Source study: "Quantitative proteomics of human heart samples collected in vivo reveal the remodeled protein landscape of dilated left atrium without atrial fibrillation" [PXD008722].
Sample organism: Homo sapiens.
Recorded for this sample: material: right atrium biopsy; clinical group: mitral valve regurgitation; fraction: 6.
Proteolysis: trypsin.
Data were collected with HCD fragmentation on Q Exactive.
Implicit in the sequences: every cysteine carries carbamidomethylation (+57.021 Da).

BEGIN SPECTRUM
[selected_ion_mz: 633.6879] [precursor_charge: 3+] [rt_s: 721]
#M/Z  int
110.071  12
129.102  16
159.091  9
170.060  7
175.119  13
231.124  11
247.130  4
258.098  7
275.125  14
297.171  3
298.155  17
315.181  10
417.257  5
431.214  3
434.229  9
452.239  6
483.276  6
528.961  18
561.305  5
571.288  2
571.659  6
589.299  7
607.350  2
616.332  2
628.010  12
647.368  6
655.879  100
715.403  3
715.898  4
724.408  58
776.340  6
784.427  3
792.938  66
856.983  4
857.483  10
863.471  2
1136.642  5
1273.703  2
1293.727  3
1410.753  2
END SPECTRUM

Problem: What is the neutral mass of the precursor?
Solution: 1898.042 Da, calculated as (m/z − 1.00728) × 3.

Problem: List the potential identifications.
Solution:
* WKHHPSIRPTLEGGKR [very strong, 99%]

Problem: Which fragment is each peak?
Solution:
| m/z | ion |
|---|---|
| 110.071 | imm H |
| 159.091 | imm W |
| 175.119 | y1 |
| 247.130 | internal HH-CO |
| 275.125 | internal HH |
| 297.171 | b2-H2O |
| 298.155 | b2-NH3 |
| 315.181 | b2 |
| 417.257 | y4 |
| 434.229 | b3-H2O |
| 452.239 | b3 |
| 483.276 | y13+++ |
| 528.961 | y14+++ |
| 561.305 | b9-H2O++ |
| 571.288 | b4-H2O |
| 571.659 | y15+++ |
| 589.299 | b4 |
| 607.350 | y11++ |
| 628.010 | p-NH3+++ |
| 647.368 | y12-NH3++ |
| 655.879 | y12++ |
| 715.403 | y13-H2O++ |
| 715.898 | y13-NH3++ |
| 724.408 | y13++ |
| 784.427 | y14-NH3++ |
| 792.938 | y14++ |
| 856.983 | y15++ |
| 857.483 | y8 |
| 1293.727 | y12-NH3 |